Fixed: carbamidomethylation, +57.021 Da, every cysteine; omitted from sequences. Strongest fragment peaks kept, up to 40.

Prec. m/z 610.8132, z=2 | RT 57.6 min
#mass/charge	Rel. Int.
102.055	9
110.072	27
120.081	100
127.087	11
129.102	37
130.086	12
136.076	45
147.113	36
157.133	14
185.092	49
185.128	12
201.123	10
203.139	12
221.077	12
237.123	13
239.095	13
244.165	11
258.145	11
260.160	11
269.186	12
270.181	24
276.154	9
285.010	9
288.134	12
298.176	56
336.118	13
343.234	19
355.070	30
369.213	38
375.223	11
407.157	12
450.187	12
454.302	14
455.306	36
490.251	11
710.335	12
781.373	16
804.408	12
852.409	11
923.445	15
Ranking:
  TVPITSCSVEK	0.99
Molecular formula: C51H89N13O19S
Monoisotopic mass: 1219.6118 Da
Intensity explained: 28%
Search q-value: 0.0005
Protein's organism: Equus caballus
Specificity: one end was not made by the enzyme
Order taken from the database: T1-V2, I4-S8
Matched peaks:
y1: 147.11
y2: 276.15
y3: 375.22
y8: 923.45
b2: 201.12
b3: 298.18
y1-H2O: 129.10
y1-NH3: 130.09
y2-H2O: 258.15
a3: 270.18
imm(E): 102.06

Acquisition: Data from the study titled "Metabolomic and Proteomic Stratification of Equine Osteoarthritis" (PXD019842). The analysed material came from Equus caballus. Experimental condition: material: synovial fluid; extract: ProteoMiner depleted. Enzymatic digestion was performed using trypsin. MS instrument: Q Exactive.